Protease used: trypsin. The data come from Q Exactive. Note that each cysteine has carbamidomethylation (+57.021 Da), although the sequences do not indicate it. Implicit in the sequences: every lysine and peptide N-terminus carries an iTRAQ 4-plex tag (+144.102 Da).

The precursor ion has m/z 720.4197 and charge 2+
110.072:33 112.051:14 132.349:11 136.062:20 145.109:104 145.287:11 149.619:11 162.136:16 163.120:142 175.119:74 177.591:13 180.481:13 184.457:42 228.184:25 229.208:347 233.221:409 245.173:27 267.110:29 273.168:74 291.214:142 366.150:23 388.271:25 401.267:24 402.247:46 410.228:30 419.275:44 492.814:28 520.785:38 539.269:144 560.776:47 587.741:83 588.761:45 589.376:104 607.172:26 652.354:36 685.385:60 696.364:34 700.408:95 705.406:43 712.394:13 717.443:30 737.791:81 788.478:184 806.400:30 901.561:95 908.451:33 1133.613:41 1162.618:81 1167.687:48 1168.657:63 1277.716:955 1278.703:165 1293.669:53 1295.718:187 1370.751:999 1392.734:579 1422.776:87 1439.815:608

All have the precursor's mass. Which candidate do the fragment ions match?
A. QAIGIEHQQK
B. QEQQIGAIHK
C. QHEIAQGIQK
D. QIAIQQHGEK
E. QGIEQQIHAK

The answer is QHEIAQGIQK, option C. Matched b and y ions: 3 for A, 2 for B, 10 for C, 2 for D and 2 for E.

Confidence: strong, 90%
Assignments: 110.072 -> Imm-H; 145.109 -> cleaved tag; 245.173 -> a1; 273.168 -> b1; 291.214 -> y1; 402.247 -> y2-NH3; 410.228 -> b2; 419.275 -> y2; 539.269 -> b3; 589.376 -> y4; 652.354 -> b4; 700.408 -> y5-NH3; 717.443 -> y5; 788.478 -> y6; 901.561 -> y7; 1439.815 -> prec